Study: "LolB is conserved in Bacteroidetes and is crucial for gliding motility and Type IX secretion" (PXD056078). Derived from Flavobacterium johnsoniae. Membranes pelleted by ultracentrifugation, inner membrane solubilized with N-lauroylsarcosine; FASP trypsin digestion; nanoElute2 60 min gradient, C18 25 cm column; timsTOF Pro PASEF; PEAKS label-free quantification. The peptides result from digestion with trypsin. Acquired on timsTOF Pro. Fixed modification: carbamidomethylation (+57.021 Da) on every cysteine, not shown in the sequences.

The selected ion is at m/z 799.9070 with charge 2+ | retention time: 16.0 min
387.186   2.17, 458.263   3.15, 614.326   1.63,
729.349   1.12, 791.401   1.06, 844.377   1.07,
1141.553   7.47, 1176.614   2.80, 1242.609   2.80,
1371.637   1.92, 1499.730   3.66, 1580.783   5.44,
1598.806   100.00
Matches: {"VKETPSLDDAGNQPK": "99%"}
Molecular formula: C67H111N19O26
Monoisotopic mass: 1597.7948 Da
Precursor mass error: +2.9 ppm
Measured neutral mass: 1597.799 Da
Annotation:
- parent, 1598.806
- y11, 1141.553
- y14, 1499.730
- b4, 458.263
- y12, 1242.609
- y13, 1371.637
- y6, 614.326
- y7, 729.349
- y8, 844.377
- parent-NH3++, 791.401